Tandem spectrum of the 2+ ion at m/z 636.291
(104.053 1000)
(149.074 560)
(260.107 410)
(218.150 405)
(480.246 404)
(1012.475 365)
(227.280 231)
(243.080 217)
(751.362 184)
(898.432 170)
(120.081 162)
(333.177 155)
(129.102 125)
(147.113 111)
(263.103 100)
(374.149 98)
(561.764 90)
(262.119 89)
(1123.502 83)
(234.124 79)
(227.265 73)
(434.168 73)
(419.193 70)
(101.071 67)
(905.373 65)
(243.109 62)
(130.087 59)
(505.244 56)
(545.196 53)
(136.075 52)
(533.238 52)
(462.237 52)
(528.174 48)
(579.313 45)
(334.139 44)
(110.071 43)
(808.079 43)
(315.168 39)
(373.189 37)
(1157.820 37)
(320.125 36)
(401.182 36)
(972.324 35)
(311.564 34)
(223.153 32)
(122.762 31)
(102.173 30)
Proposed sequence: MQNFDGVFDAK
Confidence in the match: 99%
Could also be: none
Modifications: none | Elemental formula: C56H82N14O18S | Explained intensity: 76% | Bond coverage: 8 of 10 | Cleavage: one end was not made by the enzyme | Order taken from the database: M1-Q2, D5-G6
Identified fragments: immonium Q = 101.07 | immonium M = 104.05 | immonium F = 120.08 | y1-H2O = 129.10 | y1-NH3 = 130.09 | y1 = 147.11 | y2 = 218.15 | int(NF-CO) = 234.12 | b2-NH3 = 243.08 | int(QN) = 243.11 | b2 = 260.11 | int(NF) = 262.12 | int(FD) = 263.10 | y3-H2O = 315.17 | int(FDG) = 320.13 | y3 = 333.18 | int(FDA) = 334.14 | b3 = 374.15 | int(FDGV) = 419.19 | int(NFDG) = 434.17 | y4-H2O = 462.24 | y4 = 480.25 | y10-H2O++ = 561.76 | y5 = 579.31 | y7 = 751.36 | y8 = 898.43 | y9 = 1012.48 | y10-NH3 = 1123.50

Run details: Peptides were produced with trypsin as the protease. The data were collected using HCD fragmentation.